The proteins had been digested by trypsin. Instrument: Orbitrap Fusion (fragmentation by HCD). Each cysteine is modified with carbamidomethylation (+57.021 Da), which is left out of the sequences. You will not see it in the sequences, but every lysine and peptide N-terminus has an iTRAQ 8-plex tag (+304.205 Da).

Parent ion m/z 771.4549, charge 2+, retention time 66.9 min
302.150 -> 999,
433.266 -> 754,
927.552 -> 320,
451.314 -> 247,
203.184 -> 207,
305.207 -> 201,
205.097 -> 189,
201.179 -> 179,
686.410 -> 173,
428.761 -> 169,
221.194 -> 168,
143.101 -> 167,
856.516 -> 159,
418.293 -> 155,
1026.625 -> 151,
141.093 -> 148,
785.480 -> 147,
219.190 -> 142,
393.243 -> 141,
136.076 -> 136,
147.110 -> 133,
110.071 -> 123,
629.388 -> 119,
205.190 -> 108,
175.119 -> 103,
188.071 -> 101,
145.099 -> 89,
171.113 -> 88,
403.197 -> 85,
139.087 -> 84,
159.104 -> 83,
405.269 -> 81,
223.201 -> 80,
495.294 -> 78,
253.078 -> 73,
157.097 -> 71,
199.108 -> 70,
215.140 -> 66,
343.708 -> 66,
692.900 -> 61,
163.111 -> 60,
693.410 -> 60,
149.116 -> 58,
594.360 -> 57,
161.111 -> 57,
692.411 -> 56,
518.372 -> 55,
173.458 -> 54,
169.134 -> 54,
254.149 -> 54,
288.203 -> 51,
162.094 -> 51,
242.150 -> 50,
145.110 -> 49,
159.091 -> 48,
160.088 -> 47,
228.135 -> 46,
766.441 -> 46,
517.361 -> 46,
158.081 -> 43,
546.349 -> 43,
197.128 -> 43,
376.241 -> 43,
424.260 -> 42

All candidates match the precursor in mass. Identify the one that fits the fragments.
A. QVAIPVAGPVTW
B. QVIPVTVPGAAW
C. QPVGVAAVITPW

The answer is QPVGVAAVITPW, option C.

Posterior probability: 0.99
Fragment matches: 205.097 y(1)+ +W, 302.150 y(2)+ +P, 403.197 y(3)+ +T, 433.266 b(1)+ +Q, 629.388 b(3)+ +PV, 686.410 b(4)+ +G, 785.480 b(5)+ +V, 856.516 b(6)+ +A, 927.552 b(7)+ +A, 1026.625 b(8)+ +V, 405.269 a(1)+, 157.097 VG internal, 169.134 PV-CO internal, 171.113 VA internal, 197.128 PV internal, 199.108 TP internal, 215.140 IT internal, 228.135 GVA internal, 242.150 VAA internal, 254.149 PVG internal, 495.294 PVGVAA internal, 159.091 imm. W